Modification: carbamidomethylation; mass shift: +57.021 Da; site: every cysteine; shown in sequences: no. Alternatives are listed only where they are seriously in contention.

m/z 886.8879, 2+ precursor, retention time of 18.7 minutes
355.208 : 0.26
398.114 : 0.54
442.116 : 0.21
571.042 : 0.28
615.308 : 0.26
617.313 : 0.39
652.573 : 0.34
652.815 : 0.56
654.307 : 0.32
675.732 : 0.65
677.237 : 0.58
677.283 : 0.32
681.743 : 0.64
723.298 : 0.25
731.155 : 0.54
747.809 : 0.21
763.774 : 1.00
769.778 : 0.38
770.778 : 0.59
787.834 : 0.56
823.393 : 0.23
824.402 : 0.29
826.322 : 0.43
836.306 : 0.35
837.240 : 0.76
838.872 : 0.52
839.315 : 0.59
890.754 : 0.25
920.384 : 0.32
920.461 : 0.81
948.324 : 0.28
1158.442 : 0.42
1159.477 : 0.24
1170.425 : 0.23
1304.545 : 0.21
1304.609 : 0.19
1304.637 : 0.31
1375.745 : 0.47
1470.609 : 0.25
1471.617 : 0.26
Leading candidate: PY(+79.97)GAGPTEPAHPVDER
Chance of being right: 55%
Assignments: 398.114 is b3, 615.308 is y5, 652.815 is y12^2, 823.393 is y7, 920.461 is y8, 1158.442 is b11, 1304.609 is y12

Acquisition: Taxon: Homo sapiens. The sample: strain: HEK293T; material: cell lysate; extract: TiO2 phosphopeptide enrichment. Peptides were generated by digestion with trypsin.